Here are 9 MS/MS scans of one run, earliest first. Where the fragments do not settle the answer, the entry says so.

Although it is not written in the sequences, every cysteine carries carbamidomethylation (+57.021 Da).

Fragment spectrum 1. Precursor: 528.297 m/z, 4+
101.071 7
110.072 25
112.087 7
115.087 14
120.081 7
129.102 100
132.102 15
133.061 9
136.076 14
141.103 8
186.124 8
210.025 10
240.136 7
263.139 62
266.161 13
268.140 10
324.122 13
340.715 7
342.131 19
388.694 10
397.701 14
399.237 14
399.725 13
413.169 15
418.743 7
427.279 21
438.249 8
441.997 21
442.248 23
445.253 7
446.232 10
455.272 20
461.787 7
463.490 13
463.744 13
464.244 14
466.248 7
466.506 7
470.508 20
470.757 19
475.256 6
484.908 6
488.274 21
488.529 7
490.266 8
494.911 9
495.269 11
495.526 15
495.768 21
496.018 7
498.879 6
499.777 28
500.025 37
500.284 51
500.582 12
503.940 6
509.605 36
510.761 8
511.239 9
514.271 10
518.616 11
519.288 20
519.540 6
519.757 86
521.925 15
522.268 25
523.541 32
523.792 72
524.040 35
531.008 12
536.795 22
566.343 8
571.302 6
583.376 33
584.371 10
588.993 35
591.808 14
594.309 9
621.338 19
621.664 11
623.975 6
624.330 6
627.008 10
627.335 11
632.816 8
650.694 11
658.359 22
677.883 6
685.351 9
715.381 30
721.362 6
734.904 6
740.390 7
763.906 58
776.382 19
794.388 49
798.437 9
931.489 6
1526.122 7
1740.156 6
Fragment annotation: [(132.102, "y1 +L"), (536.795, "y9^2+"), (594.309, "y10^2+ +D"), (658.359, "y11^2+ +K"), (715.381, "y12^2+ +N"), (763.906, "y13^2+ +P"), (509.605, "y13^3+"), (455.272, "b4"), (583.376, "b5 +K"), (340.715, "b6^2+ +P"), (461.787, "b8^2+ +NK"), (519.288, "b9^2+ +D"), (588.993, "b15^3+"), (627.008, "b16^3+ +N"), (268.140, "b2-17"), (438.249, "b4-17"), (566.343, "b5-17"), (931.489, "b16-17^2+"), (101.071, "a1"), (427.279, "a4"), (523.541, "parent-18^4+"), (523.792, "parent-17^4+"), (112.087, "Imm-R-17"), (524.040, "parent-17^4+ 13C")]
Likeliest peptide: QRAVKPNKDNSRRVDNVL with an M+1 precursor - firm
Elemental formula: C87H153N33O28; Theoretical neutral mass: 2108.1563 Da

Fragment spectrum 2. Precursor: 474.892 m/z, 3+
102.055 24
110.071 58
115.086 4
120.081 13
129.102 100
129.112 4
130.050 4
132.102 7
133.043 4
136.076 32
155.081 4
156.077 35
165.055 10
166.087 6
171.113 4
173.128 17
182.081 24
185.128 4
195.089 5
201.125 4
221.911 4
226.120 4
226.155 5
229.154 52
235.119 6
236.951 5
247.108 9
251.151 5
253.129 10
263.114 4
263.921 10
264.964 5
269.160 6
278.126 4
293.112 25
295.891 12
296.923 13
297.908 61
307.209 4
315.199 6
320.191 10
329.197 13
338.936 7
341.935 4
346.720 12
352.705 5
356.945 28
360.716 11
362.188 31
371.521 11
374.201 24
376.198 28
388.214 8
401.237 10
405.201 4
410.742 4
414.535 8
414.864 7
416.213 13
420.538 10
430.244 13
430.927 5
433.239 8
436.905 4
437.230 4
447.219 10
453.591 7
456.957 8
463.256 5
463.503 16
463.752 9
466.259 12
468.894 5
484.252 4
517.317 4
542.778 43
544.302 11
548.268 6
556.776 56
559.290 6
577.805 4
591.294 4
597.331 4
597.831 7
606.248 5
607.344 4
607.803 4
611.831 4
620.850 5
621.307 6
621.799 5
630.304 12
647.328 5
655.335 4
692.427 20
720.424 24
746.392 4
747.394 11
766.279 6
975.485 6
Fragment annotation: [(182.081, "y1 +Y"), (606.248, "y5"), (766.279, "y6 +C"), (544.302, "b4"), (329.197, "b5^2+ +L"), (975.485, "b8 +CTG"), (556.776, "b9^2+ +H"), (293.112, "y2-18"), (320.191, "b5-18^2+"), (548.268, "b9-17^2+"), (129.112, "a1"), (388.214, "a3"), (102.055, "Imm-E"), (110.071, "Imm-H"), (133.043, "Imm-C(cam)"), (136.076, "Imm-Y")]
Likeliest peptide: RCVKLCTGHEY - firm
Elemental formula: C59H95N19O18S2; Theoretical neutral mass: 1421.6544 Da; Cleavage: one end was not made by the enzyme

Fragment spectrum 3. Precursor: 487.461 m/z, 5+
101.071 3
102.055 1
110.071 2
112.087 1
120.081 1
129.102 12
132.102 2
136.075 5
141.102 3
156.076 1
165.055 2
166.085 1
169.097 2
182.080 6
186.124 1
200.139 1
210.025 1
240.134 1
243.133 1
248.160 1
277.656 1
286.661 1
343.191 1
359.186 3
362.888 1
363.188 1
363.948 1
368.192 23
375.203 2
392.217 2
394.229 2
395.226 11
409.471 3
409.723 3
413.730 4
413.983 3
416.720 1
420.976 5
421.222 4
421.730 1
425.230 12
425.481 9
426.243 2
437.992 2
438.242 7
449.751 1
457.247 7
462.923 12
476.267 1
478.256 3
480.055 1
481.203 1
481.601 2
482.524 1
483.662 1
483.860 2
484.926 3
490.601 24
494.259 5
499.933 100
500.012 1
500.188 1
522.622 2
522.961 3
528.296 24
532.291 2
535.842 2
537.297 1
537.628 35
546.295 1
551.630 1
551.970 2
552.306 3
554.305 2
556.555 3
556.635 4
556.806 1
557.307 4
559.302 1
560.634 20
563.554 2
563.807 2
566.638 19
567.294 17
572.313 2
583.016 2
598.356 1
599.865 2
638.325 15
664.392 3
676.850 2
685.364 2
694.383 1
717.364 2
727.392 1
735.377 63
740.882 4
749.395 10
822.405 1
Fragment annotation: [(182.080, "y1 +Y"), (638.325, "y6"), (735.377, "y7 +P"), (368.192, "y7^2+"), (822.405, "y8 +S"), (395.226, "b10^3+"), (438.242, "b11^3+ +E"), (685.364, "b12^2+ +G"), (457.247, "b12^3+"), (749.395, "b13^2+ +Q"), (499.933, "b13^3+"), (537.628, "b14^3+ +L"), (566.638, "b15^3+ +S"), (727.392, "b20^3+"), (717.364, "y7-18"), (359.186, "y7-18^2+"), (676.850, "b12-17^2+"), (740.882, "b13-17^2+"), (483.662, "parent-18^5+"), (141.102, "int. PA-28"), (169.097, "int. PA"), (200.139, "int. AK"), (243.133, "int. IE"), (426.243, "int. PATR"), (554.305, "int. PATRGA"), (101.071, "Imm-Q"), (102.055, "Imm-E"), (112.087, "Imm-R-17"), (136.075, "Imm-Y"), (483.860, "parent-18^5+ 13C")]
Likeliest peptide: RAKIERARSDEGQLSPATRGAY with an M+1 precursor - firm
Elemental formula: C101H170N36O34; Theoretical neutral mass: 2431.2680 Da

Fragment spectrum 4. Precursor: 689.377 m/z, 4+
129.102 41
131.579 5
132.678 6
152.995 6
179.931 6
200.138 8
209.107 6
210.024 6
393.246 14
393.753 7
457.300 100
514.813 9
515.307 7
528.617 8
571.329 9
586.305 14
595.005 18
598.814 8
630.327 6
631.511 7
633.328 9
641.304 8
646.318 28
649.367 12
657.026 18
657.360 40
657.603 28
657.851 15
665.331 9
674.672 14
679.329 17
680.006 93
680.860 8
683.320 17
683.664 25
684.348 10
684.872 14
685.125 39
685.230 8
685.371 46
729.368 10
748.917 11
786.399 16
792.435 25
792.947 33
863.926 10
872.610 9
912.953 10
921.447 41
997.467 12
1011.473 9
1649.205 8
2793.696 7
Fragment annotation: [(457.300, "y7^2+"), (514.813, "y8^2+ +D"), (649.367, "y11^2+ +PGD"), (748.917, "y13^2+ +AK"), (792.435, "y14^2+ +S"), (571.329, "y15^3+ +K"), (595.005, "y16^3+ +A"), (657.026, "y18^3+ +GE"), (786.399, "b7"), (586.305, "b11^2+"), (665.331, "b13^2+ +SA"), (729.368, "b14^2+ +K"), (863.926, "b17^2+ +PGD"), (921.447, "b18^2+ +D"), (129.102, "y1-18"), (912.953, "b18-17^2+"), (684.872, "parent-18^4+"), (685.125, "parent-17^4+"), (657.360, "y18^3+ 13C"), (685.371, "parent-17^4+ 13C")]
Likeliest peptide: SIRKEGDGEAKSAKPGDDVRERIIK - good
Elemental formula: C115H200N38O40; Theoretical neutral mass: 2753.4784 Da; Cleavage: one end was not made by the enzyme

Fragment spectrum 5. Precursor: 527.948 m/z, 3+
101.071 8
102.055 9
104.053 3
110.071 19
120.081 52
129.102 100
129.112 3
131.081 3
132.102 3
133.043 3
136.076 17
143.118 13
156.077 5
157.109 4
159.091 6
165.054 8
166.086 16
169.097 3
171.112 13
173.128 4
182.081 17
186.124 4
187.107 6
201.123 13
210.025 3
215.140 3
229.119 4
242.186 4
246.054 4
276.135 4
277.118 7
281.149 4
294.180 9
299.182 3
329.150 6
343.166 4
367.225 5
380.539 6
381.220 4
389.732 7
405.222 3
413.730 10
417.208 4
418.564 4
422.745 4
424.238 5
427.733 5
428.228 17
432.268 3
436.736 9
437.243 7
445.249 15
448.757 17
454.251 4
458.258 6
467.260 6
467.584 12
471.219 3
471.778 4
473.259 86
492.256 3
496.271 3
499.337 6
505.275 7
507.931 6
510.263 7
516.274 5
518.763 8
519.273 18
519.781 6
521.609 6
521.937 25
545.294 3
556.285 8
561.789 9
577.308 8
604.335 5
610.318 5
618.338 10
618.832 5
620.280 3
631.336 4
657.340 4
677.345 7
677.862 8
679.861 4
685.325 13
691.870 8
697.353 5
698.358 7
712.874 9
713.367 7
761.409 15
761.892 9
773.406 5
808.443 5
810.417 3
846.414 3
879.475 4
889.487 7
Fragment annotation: [(182.081, "y1 +Y"), (329.150, "y2 +F"), (448.757, "y7^2+"), (577.308, "y9^2+ +QE"), (677.345, "y11^2+ +AE"), (712.874, "y12^2+ +A"), (299.182, "b3 +RAA"), (428.228, "b4 +E"), (556.285, "b5 +Q"), (685.325, "b6 +E"), (343.166, "b6^2+"), (492.256, "b9^2+ +AAR"), (808.443, "y6-17"), (879.475, "y7-17"), (561.789, "b10-17^2+"), (618.338, "b11-17^2+"), (691.870, "b12-17^2+"), (129.112, "a1"), (521.609, "parent-18^3+"), (521.937, "parent-17^3+"), (101.071, "Imm-Q"), (102.055, "Imm-E"), (120.081, "Imm-F"), (136.076, "Imm-Y")]
Likeliest peptide: RAAEQEAARRIFY with an M+1 precursor - firm
Elemental formula: C69H109N23O20; Theoretical neutral mass: 1579.8219 Da

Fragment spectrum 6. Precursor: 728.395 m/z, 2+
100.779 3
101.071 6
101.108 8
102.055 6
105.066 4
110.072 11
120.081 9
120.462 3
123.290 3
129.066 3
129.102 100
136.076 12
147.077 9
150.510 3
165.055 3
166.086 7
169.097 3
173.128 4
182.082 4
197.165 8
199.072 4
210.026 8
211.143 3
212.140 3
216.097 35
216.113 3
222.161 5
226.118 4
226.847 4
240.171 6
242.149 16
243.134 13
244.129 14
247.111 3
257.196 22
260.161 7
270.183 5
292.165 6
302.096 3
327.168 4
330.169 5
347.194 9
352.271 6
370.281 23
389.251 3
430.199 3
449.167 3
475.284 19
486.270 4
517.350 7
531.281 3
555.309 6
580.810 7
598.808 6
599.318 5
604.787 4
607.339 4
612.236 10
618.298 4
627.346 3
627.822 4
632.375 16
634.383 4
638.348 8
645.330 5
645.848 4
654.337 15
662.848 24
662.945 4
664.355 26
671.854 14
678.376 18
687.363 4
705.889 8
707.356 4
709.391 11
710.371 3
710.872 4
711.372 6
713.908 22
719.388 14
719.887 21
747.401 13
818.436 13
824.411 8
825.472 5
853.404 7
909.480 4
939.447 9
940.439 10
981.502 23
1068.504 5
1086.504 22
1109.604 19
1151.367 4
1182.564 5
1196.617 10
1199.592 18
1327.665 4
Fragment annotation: [(260.161, "y2 +QL"), (347.194, "y3 +S"), (475.284, "y4 +K"), (638.348, "y5 +Y"), (709.391, "y6 +A"), (824.411, "y7 +D"), (939.447, "y8 +D"), (1086.504, "y9 +F"), (1199.592, "y10 +I"), (1327.665, "y11 +K"), (664.355, "y11^2+"), (257.196, "b2 +KK"), (370.281, "b3 +I"), (517.350, "b4 +F"), (632.375, "b5 +D"), (747.401, "b6 +D"), (818.436, "b7 +A"), (981.502, "b8 +Y"), (1109.604, "b9 +K"), (555.309, "b9^2+"), (1196.617, "b10 +S"), (598.808, "b10^2+"), (662.848, "b11^2+ +Q"), (242.149, "y2-18"), (243.134, "y2-17"), (330.169, "y3-17"), (1068.504, "y9-18"), (1182.564, "y10-17"), (240.171, "b2-17"), (352.271, "b3-18"), (654.337, "b11-17^2+"), (101.108, "a1"), (719.388, "parent-18^2+"), (719.887, "parent-17^2+"), (216.097, "int. SQ"), (292.165, "int. YK"), (302.096, "int. DDA"), (389.251, "int. KIF"), (449.167, "int. FDDA"), (101.071, "Imm-Q"), (120.081, "Imm-F"), (136.076, "Imm-Y")]
Likeliest peptide: KKIFDDAYKSQL - firm
Elemental formula: C67H106N16O20; Theoretical neutral mass: 1454.7769 Da; Cleavage: one end was not made by the enzyme

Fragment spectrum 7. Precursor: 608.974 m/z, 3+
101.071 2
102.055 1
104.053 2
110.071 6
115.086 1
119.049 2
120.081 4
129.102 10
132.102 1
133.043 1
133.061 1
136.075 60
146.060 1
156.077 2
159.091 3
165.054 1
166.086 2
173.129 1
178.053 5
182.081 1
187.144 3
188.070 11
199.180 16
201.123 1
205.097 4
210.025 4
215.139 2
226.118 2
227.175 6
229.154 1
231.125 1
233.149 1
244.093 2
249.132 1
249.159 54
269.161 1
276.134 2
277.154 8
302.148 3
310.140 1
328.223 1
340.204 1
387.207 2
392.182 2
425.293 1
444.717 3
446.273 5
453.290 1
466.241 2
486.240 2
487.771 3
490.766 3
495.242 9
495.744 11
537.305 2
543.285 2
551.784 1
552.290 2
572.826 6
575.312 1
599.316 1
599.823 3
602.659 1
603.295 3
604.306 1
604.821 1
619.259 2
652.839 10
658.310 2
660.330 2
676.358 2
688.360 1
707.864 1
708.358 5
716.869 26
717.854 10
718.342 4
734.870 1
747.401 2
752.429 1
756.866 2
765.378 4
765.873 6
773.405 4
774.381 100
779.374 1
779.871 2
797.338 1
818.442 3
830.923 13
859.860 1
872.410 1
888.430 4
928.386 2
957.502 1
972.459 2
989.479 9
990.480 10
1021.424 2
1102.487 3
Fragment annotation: [(132.102, "y1 +L"), (233.149, "y2 +T"), (446.273, "y4 +GR"), (575.312, "y5 +E"), (676.358, "y6 +T"), (747.401, "y7 +A"), (818.442, "y8 +A"), (487.771, "y9^2+ +R"), (537.305, "y10^2+ +V"), (572.826, "y11^2+ +A"), (652.839, "y12^2+ +C"), (716.869, "y13^2+ +Q"), (774.381, "y14^2+ +D"), (830.923, "y15^2+ +I"), (277.154, "b2 +YI"), (392.182, "b3 +D"), (718.342, "b13^2+"), (215.139, "y2-18"), (957.502, "y9-17"), (707.864, "y13-18^2+"), (708.358, "y13-17^2+"), (765.378, "y14-18^2+"), (765.873, "y14-17^2+"), (249.159, "a2"), (244.093, "int. DQ"), (101.071, "Imm-Q"), (102.055, "Imm-E"), (133.043, "Imm-C(cam)"), (136.075, "Imm-Y")]
Likeliest peptide: YIDQCAVRAATEGRTL with an M+1 precursor - firm
Elemental formula: C76H126N24O26S; Theoretical neutral mass: 1822.8996 Da

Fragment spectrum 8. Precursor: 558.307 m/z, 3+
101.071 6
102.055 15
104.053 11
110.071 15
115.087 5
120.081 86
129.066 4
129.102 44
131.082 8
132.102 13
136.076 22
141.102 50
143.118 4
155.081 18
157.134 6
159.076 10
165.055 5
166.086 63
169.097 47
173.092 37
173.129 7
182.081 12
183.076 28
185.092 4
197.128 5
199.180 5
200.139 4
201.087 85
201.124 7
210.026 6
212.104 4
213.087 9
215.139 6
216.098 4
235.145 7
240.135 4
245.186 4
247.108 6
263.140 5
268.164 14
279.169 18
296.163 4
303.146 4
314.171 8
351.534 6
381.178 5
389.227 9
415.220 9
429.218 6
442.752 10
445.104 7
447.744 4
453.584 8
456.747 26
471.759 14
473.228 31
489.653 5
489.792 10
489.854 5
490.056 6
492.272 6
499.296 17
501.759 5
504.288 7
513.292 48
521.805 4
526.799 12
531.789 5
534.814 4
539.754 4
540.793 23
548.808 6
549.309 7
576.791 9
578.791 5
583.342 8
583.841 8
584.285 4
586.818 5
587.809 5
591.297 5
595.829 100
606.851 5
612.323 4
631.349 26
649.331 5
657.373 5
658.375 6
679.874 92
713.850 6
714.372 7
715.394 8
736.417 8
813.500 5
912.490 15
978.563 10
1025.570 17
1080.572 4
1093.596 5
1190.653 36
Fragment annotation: [(166.086, "y1 +F"), (279.169, "y2 +L"), (978.563, "y8"), (489.792, "y8^2+"), (1093.596, "y9 +D"), (1190.653, "y10 +P"), (595.829, "y10^2+"), (631.349, "y11^2+ +A"), (679.874, "y12^2+ +P"), (453.584, "y12^3+"), (736.417, "y13^2+ +I"), (201.087, "b2 +EA"), (314.171, "b3 +I"), (586.818, "y10-18^2+"), (183.076, "b2-18"), (296.163, "b3-18"), (102.055, "a1"), (173.092, "a2"), (141.102, "int. PA-28"), (169.097, "int. PA"), (173.129, "int. SI-28"), (185.092, "int. PD-28"), (201.124, "int. SI"), (213.087, "int. PD"), (216.098, "int. QS"), (381.178, "int. PAPD"), (101.071, "Imm-Q"), (120.081, "Imm-F")]
Likeliest peptide: EAIPAPDSKRQSILF with an M+1 precursor - firm
Elemental formula: C75H122N20O23; Theoretical neutral mass: 1670.8992 Da

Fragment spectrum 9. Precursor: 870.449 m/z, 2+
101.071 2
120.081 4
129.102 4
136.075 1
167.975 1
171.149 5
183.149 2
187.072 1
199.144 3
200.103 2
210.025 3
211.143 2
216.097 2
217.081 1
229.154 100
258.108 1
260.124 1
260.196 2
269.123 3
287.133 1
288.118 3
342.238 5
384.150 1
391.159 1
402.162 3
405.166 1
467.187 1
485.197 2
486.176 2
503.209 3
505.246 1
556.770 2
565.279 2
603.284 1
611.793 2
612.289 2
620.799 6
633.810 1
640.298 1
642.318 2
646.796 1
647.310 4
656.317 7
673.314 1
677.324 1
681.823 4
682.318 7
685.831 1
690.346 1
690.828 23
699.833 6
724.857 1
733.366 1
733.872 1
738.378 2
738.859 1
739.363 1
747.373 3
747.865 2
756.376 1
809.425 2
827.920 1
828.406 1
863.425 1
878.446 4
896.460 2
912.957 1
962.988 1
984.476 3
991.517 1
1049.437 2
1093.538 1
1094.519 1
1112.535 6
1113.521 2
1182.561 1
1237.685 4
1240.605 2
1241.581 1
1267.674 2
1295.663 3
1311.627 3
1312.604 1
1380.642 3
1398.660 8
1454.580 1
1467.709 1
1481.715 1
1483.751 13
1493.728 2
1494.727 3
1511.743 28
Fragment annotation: [(229.154, "y2 +PL"), (342.238, "y3 +L"), (1237.685, "y11"), (216.097, "b2 +TN"), (287.133, "b3 +A"), (402.162, "b4 +N(+0.98)"), (503.209, "b5 +T"), (984.476, "b9"), (1112.535, "b10 +Q"), (556.770, "b10^2+"), (620.799, "b11^2+ +Q"), (1311.627, "b12 +A"), (656.317, "b12^2+"), (1398.660, "b13 +S"), (699.833, "b13^2+"), (1511.743, "b14 +L"), (756.376, "b14^2+"), (211.143, "y2-18"), (269.123, "b3-18"), (384.150, "b4-18"), (485.197, "b5-18"), (1094.519, "b10-18"), (611.793, "b11-18^2+"), (612.289, "b11-17^2+"), (647.310, "b12-18^2+"), (1380.642, "b13-18"), (690.828, "b13-18^2+"), (1493.728, "b14-18"), (1494.727, "b14-17"), (747.373, "b14-18^2+"), (747.865, "b14-17^2+"), (1483.751, "a14"), (187.072, "int. AN(+0.98)"), (200.103, "int. QA"), (217.081, "int. N(+0.98)T"), (288.118, "int. AN(+0.98)T"), (101.071, "Imm-Q")]
Likeliest peptide: TNAN(+0.98)TPDRLQQASLPL - fair; or TN(+0.98)ANTPDRLQQASLPL - speculative
Too few site-determining ions to place the modification firmly.

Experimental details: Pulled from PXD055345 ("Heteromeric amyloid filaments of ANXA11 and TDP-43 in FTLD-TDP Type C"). The sample analysed here came from Homo sapiens. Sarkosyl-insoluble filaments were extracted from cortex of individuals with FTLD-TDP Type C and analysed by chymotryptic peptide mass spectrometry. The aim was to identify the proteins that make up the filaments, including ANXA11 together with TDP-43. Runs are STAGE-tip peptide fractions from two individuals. Sample details: material: prefrontal cortex, sarkosyl-insoluble filament extract; clinical group: FTLD-TDP type C; extract: sarkosyl-insoluble, chymotrypsin digest; fraction: 4. For digestion, chymotrypsin was used. Measured on Q Exactive Plus (HCD).